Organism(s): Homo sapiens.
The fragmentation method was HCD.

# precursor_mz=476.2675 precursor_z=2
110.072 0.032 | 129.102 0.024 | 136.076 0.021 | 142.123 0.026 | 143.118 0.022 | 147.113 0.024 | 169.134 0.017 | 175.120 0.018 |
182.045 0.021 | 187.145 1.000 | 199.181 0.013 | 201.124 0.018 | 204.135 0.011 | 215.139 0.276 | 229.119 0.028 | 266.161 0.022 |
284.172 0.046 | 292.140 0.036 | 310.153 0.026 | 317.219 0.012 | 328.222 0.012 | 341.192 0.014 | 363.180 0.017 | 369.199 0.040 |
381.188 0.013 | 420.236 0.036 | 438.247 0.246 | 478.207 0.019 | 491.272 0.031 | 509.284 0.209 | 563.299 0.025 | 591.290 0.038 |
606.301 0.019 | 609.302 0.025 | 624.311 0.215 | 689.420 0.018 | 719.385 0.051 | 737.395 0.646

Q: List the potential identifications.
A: TILDAPGHK
Assignment confidence: confident, 99%

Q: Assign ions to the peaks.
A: 187.145 [a2] | 737.395 [y7] | 215.139 [b2] | 438.247 [y4] | 624.311 [y6] | 509.284 [y5] | 719.385 [y7-H2O] | 284.172 [y2] | 369.199 [y7^2] | 292.140 [int. PGH] | 420.236 [y4-H2O] | 110.072 [H immonium] | 229.119 [int. LD] | 147.113 [y1] | 129.102 [y1-H2O] | 266.161 [y2-H2O] | 606.301 [y6-H2O] | 201.124 [int. LD-CO] | 363.180 [int. APGH] | 341.192 [y3] | 328.222 [b3]

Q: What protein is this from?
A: Eukaryotic peptide chain release factor GTP-binding subunit ERF3B (GSPT2, Q8IYD1), residues 284 to 292 (other genes whose proteins hold it: 1).

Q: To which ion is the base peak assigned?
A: m/z 187.145, ion a2, the first 2 residues (TI), charge 1+, minus CO.